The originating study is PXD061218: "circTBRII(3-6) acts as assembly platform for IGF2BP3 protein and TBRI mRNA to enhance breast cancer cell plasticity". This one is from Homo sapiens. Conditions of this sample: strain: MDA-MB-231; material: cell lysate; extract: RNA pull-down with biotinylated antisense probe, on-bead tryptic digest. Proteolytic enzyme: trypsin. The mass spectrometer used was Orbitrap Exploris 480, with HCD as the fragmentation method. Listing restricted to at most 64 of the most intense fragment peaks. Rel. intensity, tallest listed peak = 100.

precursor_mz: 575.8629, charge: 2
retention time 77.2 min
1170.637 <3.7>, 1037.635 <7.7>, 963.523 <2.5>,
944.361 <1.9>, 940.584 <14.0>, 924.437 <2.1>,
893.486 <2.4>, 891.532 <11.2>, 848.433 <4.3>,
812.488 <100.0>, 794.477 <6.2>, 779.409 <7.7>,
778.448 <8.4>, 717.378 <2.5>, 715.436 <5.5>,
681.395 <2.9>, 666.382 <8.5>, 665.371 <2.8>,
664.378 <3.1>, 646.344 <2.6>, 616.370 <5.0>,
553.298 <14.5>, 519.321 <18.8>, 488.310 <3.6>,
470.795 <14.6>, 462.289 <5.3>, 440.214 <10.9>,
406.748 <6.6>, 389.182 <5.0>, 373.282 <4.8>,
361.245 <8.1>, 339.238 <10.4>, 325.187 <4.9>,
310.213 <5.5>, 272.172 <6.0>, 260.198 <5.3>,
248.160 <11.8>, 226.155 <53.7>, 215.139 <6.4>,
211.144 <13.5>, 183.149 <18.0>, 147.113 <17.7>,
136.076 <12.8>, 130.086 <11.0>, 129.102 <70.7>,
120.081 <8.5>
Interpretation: LPKPVQDLIK - 99%
Elemental formula: C54H95N13O14
Intensity explained: 81%
Bonds covered: 9 of 9
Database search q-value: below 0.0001
From protein: Poly [ADP-ribose] polymerase 1 (PARP1, P09874)
Protein positions: 665-674
Residues the ladder does not order: none
Peak assignments: {"129.102": "y1-H2O", "130.086": "y1-NH3", "147.113": "y1", "183.149": "a2", "211.144": "b2", "226.155": "internal-PK", "260.198": "y2", "325.187": "internal-PVQ", "339.238": "b3", "373.282": "y3", "406.748": "y7^2", "440.214": "internal-PVQD", "470.795": "y8^2", "488.310": "y4", "519.321": "y9^2", "553.298": "internal-PVQDL", "616.370": "y5", "666.382": "internal-PVQDLI", "715.436": "y6", "778.448": "b7", "794.477": "y7-H2O", "812.488": "y7", "891.532": "b8", "940.584": "y8", "1037.635": "y9"}